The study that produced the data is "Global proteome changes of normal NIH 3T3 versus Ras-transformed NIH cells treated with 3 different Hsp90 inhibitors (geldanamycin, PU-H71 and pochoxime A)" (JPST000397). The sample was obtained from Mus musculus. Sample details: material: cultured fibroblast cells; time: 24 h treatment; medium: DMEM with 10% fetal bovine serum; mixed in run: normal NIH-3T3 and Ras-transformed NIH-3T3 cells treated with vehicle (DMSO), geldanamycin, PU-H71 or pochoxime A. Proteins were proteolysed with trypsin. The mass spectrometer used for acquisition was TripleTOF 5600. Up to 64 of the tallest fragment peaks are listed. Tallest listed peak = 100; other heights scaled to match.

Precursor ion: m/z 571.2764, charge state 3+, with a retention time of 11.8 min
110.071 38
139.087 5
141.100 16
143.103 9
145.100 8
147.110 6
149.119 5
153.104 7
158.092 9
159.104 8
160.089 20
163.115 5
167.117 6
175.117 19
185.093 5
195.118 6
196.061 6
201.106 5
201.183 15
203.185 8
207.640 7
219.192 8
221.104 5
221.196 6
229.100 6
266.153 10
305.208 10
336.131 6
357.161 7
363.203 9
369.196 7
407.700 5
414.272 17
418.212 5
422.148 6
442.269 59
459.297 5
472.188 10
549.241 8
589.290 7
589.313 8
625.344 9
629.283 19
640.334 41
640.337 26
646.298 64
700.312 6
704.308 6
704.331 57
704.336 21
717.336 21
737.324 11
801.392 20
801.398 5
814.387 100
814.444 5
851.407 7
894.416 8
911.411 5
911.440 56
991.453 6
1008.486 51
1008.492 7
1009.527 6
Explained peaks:
175.117 → y1 +R
418.212 → y3 +QD
549.241 → y4 +M
646.298 → y5 +P
717.336 → y6 +A
814.387 → y7 +P
407.700 → y7 2+
911.440 → y8 +P
1008.492 → y9 +P
442.269 → b1 +[iTRAQ8plex]-H
589.313 → b2 +M[Oxidation]
704.336 → b3 +D
801.392 → b4 +P
158.092 → y1-NH3
629.283 → y5-NH3
700.312 → y6-NH3
894.416 → y8-NH3
991.453 → y9-NH3
640.337 → b3-CH4SO
414.272 → a1
201.106 → int. PM-CO
229.100 → int. PM
266.153 → int. PPA
357.161 → int. PMQ
363.203 → int. PPPA
472.188 → int. PMQD
110.071 → H immonium
Interpretation: [iTRAQ8plex]-HM[Oxidation]DPPPAPMQDR (prob. 99%)
Mods: an iTRAQ 8-plex tag on the N-terminus and oxidation on M2; Mass error: -3.0 ppm; Bond coverage: 10 of 11; Protein match: Microtubule-associated protein 1B (Map1b, P14873); Position in protein: 2193-2204; Organism: Mus musculus; Neutral mass: 1710.807 Da